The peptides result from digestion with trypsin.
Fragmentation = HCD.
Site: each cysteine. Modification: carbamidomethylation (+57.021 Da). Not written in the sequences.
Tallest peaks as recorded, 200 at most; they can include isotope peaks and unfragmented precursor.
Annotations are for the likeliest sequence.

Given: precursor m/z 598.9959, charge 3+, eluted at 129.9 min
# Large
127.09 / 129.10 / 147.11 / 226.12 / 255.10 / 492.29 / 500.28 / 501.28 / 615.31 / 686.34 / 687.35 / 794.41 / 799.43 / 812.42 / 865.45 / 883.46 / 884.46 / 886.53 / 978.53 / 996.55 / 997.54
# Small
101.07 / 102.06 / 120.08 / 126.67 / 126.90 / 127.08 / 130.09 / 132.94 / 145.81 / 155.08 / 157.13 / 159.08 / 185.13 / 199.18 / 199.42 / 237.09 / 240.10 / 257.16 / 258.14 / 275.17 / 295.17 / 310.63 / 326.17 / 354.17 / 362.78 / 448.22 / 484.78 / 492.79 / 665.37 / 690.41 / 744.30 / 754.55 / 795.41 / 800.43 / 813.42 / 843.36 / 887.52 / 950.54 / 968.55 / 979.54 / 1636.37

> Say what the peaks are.
m/z 147.11: y1 +K
m/z 275.17: y2 +Q
m/z 500.28: y4 +PQ
m/z 615.31: y5 +D
m/z 686.34: y6 +A
m/z 799.43: y7 +L
m/z 812.42: b8
m/z 883.46: b9 +A
m/z 996.55: b10 +L
m/z 129.10: y1-18
m/z 130.09: y1-17
m/z 258.14: y2-17
m/z 240.10: b3-18
m/z 665.37: b7-18
m/z 794.41: b8-18
m/z 865.45: b9-18
m/z 978.53: b10-18
m/z 102.06: a1
m/z 159.08: a2
m/z 968.55: a10
m/z 157.13: int(AL-28)
m/z 185.13: int(AL)
m/z 226.12: int(PQ)
m/z 101.07: immonium Q
m/z 501.28: y4 iso1
m/z 687.35: y6 iso1
m/z 795.41: b8-18 iso1
m/z 800.43: y7 iso1
m/z 884.46: b9 iso1
m/z 979.54: b10-18 iso1

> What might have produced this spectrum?
EGAVRGLEALLADPQQK [0.99]

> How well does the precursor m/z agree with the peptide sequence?
From the calculated m/z, 598.9951, an error of +1.3 ppm follows.

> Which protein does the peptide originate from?
Nucleolar protein 11 (NOL11, Q9H8H0), residues 126 to 142.

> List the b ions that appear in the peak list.
b8, b9 and b10.